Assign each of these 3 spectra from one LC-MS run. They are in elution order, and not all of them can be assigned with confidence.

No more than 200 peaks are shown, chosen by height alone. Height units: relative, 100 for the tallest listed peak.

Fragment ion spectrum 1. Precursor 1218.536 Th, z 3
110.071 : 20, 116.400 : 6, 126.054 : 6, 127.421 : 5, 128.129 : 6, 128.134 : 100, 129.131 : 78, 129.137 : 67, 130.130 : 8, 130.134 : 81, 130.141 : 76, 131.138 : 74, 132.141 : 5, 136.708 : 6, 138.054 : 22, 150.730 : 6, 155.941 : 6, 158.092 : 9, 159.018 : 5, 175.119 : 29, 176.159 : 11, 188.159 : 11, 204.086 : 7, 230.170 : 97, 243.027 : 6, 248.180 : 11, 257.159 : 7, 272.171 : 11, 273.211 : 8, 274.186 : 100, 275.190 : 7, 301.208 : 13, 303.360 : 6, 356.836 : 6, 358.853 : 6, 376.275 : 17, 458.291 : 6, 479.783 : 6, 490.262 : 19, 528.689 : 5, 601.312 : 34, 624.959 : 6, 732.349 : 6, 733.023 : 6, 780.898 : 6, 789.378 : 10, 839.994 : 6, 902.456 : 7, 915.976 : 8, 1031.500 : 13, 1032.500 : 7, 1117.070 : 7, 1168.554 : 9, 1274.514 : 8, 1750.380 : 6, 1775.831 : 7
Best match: (tmt)-AGQDMGLEHGFEK(tmt)PLDS(ph)AMS(ph)AEEDTDVR - 0.90
Order not fixed by the main ion series: G2-D4, G10-D24, T25-D26
Marked peaks: reporter ion at 128.134 | y2 at 274.186 | intact tag at 230.170 | reporter ion at 130.134 | reporter ion at 129.131 | reporter ion at 130.141 | reporter ion at 131.138 | reporter ion at 129.137 | b4 at 601.312 | y1 at 175.119 | H immonium at 110.071 | y4 at 490.262 | b8 at 1031.500 | b1 at 301.208 | b6 at 789.378 | y1-NH3 at 158.092 | b9 at 1168.554 | a1 at 273.211 | reporter ion at 130.130 | y2-NH3 at 257.159 | b7 at 902.456 | b8 isotope at 1032.500 | y2 isotope at 275.190 | a3 at 458.291 | reporter ion at 128.129 | b5 at 732.349 | reporter ion isotope at 132.141

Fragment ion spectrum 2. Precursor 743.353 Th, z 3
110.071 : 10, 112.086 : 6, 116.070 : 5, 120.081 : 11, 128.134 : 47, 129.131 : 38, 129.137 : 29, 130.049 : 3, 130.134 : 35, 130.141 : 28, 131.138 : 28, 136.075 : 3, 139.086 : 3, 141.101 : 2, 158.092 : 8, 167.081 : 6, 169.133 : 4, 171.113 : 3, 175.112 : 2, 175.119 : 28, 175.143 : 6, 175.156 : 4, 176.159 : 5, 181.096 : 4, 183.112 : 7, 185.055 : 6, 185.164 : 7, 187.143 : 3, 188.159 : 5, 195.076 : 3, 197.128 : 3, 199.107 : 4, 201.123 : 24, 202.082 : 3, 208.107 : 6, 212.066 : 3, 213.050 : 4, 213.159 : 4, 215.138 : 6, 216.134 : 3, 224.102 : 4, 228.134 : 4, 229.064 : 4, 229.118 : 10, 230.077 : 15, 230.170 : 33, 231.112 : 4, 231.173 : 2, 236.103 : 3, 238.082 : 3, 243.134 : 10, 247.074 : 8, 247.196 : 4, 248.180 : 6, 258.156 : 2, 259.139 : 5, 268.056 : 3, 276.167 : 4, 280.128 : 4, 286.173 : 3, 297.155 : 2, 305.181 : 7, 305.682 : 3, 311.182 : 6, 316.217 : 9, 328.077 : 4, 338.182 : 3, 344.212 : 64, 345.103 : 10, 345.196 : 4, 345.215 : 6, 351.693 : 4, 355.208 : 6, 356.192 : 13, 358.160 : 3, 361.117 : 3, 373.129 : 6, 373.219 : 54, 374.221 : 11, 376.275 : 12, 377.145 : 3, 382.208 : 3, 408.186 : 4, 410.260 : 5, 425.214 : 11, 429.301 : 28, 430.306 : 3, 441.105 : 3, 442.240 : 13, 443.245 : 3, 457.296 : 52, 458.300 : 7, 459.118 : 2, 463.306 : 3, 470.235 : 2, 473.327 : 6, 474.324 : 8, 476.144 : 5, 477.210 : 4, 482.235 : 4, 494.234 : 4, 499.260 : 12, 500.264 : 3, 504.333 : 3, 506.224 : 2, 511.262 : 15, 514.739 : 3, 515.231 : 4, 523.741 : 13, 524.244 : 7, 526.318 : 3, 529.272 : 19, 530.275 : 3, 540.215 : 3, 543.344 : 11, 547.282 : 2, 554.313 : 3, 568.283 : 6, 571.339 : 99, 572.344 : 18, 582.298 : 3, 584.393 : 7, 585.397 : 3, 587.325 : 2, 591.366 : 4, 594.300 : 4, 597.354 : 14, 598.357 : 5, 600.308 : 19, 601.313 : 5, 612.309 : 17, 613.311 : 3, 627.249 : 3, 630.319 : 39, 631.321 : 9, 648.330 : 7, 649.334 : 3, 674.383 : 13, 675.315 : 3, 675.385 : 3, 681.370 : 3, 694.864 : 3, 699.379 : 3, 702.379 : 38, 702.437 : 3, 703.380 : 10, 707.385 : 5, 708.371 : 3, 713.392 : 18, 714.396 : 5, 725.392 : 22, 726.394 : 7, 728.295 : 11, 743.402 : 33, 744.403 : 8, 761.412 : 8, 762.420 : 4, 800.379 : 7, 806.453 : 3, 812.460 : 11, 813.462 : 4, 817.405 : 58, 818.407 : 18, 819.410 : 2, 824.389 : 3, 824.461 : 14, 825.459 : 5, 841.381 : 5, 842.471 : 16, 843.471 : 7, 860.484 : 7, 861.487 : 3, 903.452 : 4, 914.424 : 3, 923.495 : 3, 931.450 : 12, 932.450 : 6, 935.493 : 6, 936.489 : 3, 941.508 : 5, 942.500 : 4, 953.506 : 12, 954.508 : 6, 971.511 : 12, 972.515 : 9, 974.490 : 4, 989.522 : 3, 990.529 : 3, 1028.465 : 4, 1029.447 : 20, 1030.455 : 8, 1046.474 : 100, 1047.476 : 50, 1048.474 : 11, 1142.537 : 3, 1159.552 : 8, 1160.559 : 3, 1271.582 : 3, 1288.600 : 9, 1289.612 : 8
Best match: (tmt)-NINMDNDLEVLTSS(ph)PTR - 0.98
Order not fixed by the main ion series: none
Marked peaks: b7 at 1046.474 | b3 at 571.339 | b1 at 344.212 | b5 at 817.405 | y3 at 373.219 | b2 at 457.296 | b7 isotope at 1047.476 | reporter ion at 128.134 | y6-H3PO4 at 630.319 | reporter ion at 129.131 | b4 at 702.379 | reporter ion at 130.134 | intact tag at 230.170 | reporter ion at 129.137 | a2 at 429.301 | reporter ion at 131.138 | y1 at 175.119 | reporter ion at 130.141 | internal-DL-CO at 201.123 | b7-NH3 at 1029.447 | y5-H3PO4 at 529.272 | b3 isotope at 572.344 | b5 isotope at 818.407 | y8-H3PO4 at 842.471 | internal-DN at 230.077 | y3-NH3 at 356.192 | a4 at 674.383 | y4-H3PO4 at 442.240 | b6 at 931.450 | y9-H3PO4 at 971.511 | a3 at 543.344 | y3 isotope at 374.221 | y6 at 728.295 | b7 2nd isotope at 1048.474 | internal-DL at 229.118 | b4 isotope at 703.380 | internal-LE at 243.134 | internal-DND at 345.103 | a1 at 316.217 | y9-H3PO4 isotope at 972.515 | y6-H3PO4 isotope at 631.321 | b9 at 1288.600 | b8 at 1159.552 | b7-NH3 isotope at 1030.455 | b9 isotope at 1289.612 | internal-MD at 247.074 | y1-NH3 at 158.092 | b2 isotope at 458.300 | y8-H3PO4 isotope at 843.471 | b5-NH3 at 800.379 | internal-VL-CO at 185.164 | y3-H2O at 355.208 | b1 isotope at 345.215 | b6 isotope at 932.450 | internal-LT at 215.138 | R-NH3 immonium at 112.086 | y7 at 841.381 | internal-MDND at 476.144 | y2-NH3 at 259.139 | internal-VL at 213.159 | internal-IN at 228.134 | b7-H2O at 1028.465 | internal-PT at 199.107 | y2 at 276.167 | a6 at 903.452 | internal-PT-H2O at 181.096 | internal-LT-H2O at 197.128 | y5 at 627.249 | b8 isotope at 1160.559 | y4 at 540.215 | a2 isotope at 430.306 | internal-NMD at 361.117 | b3-NH3 at 554.313 | internal-DLE at 358.160 | y5-H3PO4 isotope at 530.275 | internal-DN-CO at 202.082 | b8-NH3 at 1142.537 | b9-NH3 at 1271.582 | b6-NH3 at 914.424 | y4-H3PO4 isotope at 443.245 | internal-LT-CO at 187.143 | internal-PT-CO at 171.113 | a4 isotope at 675.385 | b5 2nd isotope at 819.410 | intact tag isotope at 231.173 | y2-H2O at 258.156

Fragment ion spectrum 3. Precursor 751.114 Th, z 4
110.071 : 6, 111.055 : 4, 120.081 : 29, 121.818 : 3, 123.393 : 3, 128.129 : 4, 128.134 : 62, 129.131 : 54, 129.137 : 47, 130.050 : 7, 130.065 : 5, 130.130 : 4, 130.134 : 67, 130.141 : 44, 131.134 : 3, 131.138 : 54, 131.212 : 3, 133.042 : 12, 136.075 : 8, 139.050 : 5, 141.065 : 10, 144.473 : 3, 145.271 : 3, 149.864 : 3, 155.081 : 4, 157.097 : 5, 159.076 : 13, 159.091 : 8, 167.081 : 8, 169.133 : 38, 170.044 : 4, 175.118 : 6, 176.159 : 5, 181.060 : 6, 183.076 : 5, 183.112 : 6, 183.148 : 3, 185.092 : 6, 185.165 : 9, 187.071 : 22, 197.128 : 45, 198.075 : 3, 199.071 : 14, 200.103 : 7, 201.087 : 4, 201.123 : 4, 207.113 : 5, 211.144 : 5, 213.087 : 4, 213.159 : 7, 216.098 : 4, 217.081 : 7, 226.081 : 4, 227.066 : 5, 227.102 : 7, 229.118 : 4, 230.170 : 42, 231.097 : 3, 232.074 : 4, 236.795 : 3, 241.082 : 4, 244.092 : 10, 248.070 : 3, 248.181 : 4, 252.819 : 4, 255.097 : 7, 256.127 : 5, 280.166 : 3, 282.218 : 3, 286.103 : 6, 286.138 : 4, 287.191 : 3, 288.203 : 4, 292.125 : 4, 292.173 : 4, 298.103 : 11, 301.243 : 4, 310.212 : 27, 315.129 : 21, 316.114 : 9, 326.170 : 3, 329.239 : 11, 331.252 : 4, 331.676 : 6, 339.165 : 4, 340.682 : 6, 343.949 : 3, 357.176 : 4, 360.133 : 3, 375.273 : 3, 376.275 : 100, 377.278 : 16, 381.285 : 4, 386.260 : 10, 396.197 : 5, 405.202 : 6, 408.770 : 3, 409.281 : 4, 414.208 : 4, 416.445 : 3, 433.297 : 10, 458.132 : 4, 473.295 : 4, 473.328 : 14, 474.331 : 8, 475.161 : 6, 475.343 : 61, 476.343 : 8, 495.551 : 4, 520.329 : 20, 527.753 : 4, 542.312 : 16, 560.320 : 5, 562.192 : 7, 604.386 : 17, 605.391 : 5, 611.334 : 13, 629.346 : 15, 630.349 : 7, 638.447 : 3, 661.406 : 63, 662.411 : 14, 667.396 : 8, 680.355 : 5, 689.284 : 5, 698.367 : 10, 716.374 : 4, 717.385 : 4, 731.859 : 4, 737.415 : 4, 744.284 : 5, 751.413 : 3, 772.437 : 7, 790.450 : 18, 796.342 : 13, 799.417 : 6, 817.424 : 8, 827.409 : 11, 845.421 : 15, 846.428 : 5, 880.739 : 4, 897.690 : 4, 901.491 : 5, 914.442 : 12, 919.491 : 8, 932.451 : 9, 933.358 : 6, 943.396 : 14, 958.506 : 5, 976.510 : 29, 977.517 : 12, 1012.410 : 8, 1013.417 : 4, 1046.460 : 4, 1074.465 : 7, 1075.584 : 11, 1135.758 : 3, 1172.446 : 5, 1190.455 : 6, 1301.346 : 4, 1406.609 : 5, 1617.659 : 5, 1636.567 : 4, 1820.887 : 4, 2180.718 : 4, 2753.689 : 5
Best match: (tmt)-VGSSS(ph)SESC(cam)AQDLPVLVGEEGEVK(tmt) - 0.50 or (tmt)-VGSSSS(ph)ESC(cam)AQDLPVLVGEEGEVK(tmt) - 0.15 or (tmt)-VGS(ph)SSSESC(cam)AQDLPVLVGEEGEVK(tmt) - 0.15 or (tmt)-VGSS(ph)SSESC(cam)AQDLPVLVGEEGEVK(tmt) - 0.10
The site of the modification is ambiguous.
Marked peaks for the leading candidate: y1 at 376.275 | reporter ion at 130.134 | y4 at 661.406 | reporter ion at 128.134 | y2 at 475.343 | reporter ion at 129.131 | reporter ion at 131.138 | reporter ion at 129.137 | internal-PV at 197.128 | reporter ion at 130.141 | intact tag at 230.170 | internal-PV-CO at 169.133 | y7 at 976.510 | internal-LPV at 310.212 | internal-GE at 187.071 | internal-AQD at 315.129 | y5 at 790.450 | y3 at 604.386 | y1 isotope at 377.278 | b4-H2O at 542.312 | b7-H3PO4 at 845.421 | b5-H3PO4 at 629.346 | y4 isotope at 662.411 | b7 at 943.396 | internal-SE-H2O at 199.071 | internal-GE-CO at 159.076 | b6-H2O at 796.342 | C(cam) immonium at 133.042 | y7 isotope at 977.517 | internal-GEE-H2O at 298.103 | b1 at 329.239 | y8 at 1075.584 | internal-QD at 244.092 | b2 at 386.260 | internal-VL-CO at 185.165 | internal-GEE at 316.114 | b8-H3PO4 at 932.451 | y2 isotope at 476.343 | b8-H2O at 1012.410 | y6 at 919.491 | internal-SE at 217.081 | internal-VL at 213.159 | b5-H3PO4 isotope at 630.349 | y5-H2O at 772.437 | internal-AQ at 200.103 | internal-C(cam)AQD at 475.161 | b9 at 1190.455 | b12-H3PO4 at 1406.609 | y3 isotope at 605.391 | internal-LP at 211.144 | internal-VG at 157.097 | b13 at 1617.659 | b4 at 560.320 | b9-H2O at 1172.446 | b7-H3PO4 isotope at 846.428 | y7-H2O at 958.506 | a1 at 301.243 | internal-VGE at 286.138 | internal-DL-CO at 201.123 | b6-H3PO4 at 716.374 | reporter ion at 130.130 | internal-C(cam)A at 232.074 | internal-QDL at 357.176 | internal-PVLV at 409.281 | internal-QD-CO at 216.098 | internal-DL at 229.118 | reporter ion at 128.129 | b3 at 473.295 | b8-H2O isotope at 1013.417 | internal-LP-CO at 183.148 | reporter ion at 131.134 | internal-SC(cam) at 248.070 | internal-DLP at 326.170 | internal-C(cam)AQ at 360.133

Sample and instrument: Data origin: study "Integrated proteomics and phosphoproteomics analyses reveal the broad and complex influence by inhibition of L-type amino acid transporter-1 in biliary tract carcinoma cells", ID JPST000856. Material from Homo sapiens was analysed. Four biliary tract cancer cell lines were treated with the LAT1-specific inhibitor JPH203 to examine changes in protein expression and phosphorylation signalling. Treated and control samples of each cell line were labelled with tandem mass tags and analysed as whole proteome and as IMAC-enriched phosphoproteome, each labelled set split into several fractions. Experimental condition: strain: KKU-213; material: biliary tract cancer cells; extract: IMAC phosphopeptide enrichment. Digestion: trypsin. MS used: Q Exactive.